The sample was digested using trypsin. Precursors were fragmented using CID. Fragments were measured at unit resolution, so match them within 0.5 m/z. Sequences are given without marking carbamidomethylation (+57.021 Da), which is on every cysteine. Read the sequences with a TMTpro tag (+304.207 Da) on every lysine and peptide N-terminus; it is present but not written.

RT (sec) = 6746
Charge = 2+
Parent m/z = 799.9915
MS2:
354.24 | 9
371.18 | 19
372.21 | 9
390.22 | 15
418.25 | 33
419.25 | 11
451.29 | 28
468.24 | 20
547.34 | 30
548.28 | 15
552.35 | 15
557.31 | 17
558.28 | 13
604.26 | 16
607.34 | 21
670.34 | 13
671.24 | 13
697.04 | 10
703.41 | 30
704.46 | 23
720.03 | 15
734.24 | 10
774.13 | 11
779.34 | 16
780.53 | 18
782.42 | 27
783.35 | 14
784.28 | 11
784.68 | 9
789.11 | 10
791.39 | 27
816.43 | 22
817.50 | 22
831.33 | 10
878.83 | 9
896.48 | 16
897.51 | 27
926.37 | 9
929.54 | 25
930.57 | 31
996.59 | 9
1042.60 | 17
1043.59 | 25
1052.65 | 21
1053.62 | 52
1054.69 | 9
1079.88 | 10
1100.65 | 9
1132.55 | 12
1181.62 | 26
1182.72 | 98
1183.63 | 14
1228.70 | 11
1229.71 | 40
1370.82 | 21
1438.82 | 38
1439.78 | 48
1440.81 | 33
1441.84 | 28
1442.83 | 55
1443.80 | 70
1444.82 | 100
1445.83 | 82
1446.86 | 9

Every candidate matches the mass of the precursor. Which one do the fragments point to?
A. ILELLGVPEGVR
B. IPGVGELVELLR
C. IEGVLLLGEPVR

C = IEGVLLLGEPVR.

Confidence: 0.99
Matched peaks: 371.18 (y3) | 390.22 (a1) | 418.25 (b1) | 419.25 (b1+i) | 547.34 (b2) | 557.31 (y5) | 604.26 (b3) | 670.34 (y6) | 703.41 (b4) | 816.43 (b5) | 896.48 (y8) | 929.54 (b6) | 1042.60 (b7) | 1052.65 (y10) | 1181.62 (y11) | 1228.70 (b9)